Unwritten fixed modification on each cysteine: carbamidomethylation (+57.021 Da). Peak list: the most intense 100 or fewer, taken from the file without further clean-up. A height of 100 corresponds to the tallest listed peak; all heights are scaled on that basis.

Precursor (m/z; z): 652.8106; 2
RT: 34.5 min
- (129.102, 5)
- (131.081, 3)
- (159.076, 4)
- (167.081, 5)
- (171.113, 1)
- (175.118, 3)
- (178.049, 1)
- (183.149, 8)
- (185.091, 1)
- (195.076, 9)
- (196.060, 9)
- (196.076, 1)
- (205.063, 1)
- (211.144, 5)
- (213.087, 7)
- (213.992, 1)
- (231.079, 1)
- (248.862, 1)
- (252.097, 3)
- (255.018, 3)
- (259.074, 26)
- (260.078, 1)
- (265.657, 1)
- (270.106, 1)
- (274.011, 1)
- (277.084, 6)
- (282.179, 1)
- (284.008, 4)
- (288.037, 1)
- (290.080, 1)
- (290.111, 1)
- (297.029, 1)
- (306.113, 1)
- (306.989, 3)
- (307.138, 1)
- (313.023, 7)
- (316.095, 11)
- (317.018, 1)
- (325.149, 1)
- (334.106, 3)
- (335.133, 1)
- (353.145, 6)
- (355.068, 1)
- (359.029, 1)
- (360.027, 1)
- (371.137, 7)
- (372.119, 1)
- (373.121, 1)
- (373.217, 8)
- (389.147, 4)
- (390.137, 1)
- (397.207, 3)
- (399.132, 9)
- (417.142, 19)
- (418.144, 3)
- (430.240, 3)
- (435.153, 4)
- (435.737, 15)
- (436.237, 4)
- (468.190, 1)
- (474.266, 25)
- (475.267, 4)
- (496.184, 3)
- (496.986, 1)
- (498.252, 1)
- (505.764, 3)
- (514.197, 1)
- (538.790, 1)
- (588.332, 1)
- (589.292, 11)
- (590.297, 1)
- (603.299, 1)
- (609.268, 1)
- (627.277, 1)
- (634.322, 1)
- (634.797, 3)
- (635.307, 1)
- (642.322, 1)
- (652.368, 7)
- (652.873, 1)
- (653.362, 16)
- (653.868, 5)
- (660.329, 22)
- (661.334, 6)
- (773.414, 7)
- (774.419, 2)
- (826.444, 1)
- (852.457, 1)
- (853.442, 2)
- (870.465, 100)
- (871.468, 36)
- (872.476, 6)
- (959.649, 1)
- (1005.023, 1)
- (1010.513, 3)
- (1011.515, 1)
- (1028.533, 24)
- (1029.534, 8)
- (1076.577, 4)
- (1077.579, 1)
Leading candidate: EM(ox)GTPLADTPTR
How sure: 0.99
Molecular formula: C53H89N15O21S; Error: -0.9 ppm; Source protein: Dihydropyrimidinase-related protein 5 (DPYSL5, Q9BPU6); Location: 506-517; Measured neutral mass: 1303.607 Da; Order taken from the database: E1-M2, P10-T11
Fragment matches: 131.081 [int(GT-CO)]; 159.076 [int(GT)]; 175.118 [y1]; 183.149 [int(PL-CO)]; 205.063 [int(M(ox)G)]; 211.144 [int(PL)]; 213.087 [b2-CH4SO]; 259.074 [b2-H2O]; 260.078 [b2-H2O isotope]; 270.106 [b3-CH4SO]; 277.084 [b2]; 282.179 [int(PLA)]; 306.113 [a3]; 316.095 [b3-H2O]; 334.106 [b3]; 373.217 [y3]; 397.207 [int(PLAD)]; 417.142 [b4-H2O]; 418.144 [b4-H2O isotope]; 435.153 [b4]; 435.737 [y8^2]; 436.237 [y8^2 isotope]; 474.266 [y4]; 475.267 [y4 isotope]; 498.252 [int(PLADT)]; 505.764 [y10-H2O^2]; 514.197 [b5-H2O]; 589.292 [y5]; 590.297 [y5 isotope]; 627.277 [b6-H2O]; 642.322 [y6-H2O]; 660.329 [y6]; 661.334 [y6 isotope]; 773.414 [y7]; 774.419 [y7 isotope]; 852.457 [y8-H2O]; 853.442 [y8-NH3]; 870.465 [y8]; 871.468 [y8 isotope]; 872.476 [y8 2nd isotope]; 1010.513 [y10-H2O]; 1011.515 [y10-H2O isotope]; 1028.533 [y10]; 1029.534 [y10 isotope]

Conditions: Species: Homo sapiens. The protein sample was treated with trypsin for digestion. The peptide ions were fragmented by HCD.